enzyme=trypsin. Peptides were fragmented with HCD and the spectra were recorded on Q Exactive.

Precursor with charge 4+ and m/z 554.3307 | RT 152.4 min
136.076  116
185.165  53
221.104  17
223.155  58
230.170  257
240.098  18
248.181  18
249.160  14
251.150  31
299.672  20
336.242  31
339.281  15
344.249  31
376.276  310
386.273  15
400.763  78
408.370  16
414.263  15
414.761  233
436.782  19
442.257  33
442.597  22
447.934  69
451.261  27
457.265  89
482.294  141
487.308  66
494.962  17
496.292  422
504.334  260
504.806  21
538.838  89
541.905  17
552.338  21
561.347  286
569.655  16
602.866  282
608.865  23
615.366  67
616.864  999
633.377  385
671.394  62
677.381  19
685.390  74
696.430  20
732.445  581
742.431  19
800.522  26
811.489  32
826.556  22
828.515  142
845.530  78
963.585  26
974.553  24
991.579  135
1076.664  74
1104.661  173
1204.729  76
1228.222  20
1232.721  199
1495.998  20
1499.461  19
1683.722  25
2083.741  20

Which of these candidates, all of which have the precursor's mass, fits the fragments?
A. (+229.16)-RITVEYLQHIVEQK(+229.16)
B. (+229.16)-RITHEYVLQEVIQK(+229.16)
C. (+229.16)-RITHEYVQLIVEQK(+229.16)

(+229.16)-RITVEYLQHIVEQK(+229.16), choice A. Matched b and y ions by option: 16 for A, 6 for B and 9 for C.

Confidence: 0.99
Interpreted peaks: 136.076 is imm Y | 223.155 is int. HI-CO | 230.170 is whole tag | 251.150 is int. HI | 376.276 is y1 | 386.273 is b1 | 414.263 is y5-H2O^2 | 414.761 is b5^2 | 457.265 is b9^3 | 487.308 is y2-NH3 | 494.962 is b10^3 | 496.292 is b6^2 | 504.334 is y2 | 615.366 is y3-H2O | 616.864 is b8^2 | 633.377 is y3 | 685.390 is b9^2 | 732.445 is y4 | 800.522 is a5 | 811.489 is b5-NH3 | 828.515 is b5 | 845.530 is y5 | 963.585 is a6 | 974.553 is b6-NH3 | 991.579 is b6 | 1076.664 is a7 | 1104.661 is b7 | 1204.729 is a8 | 1232.721 is b8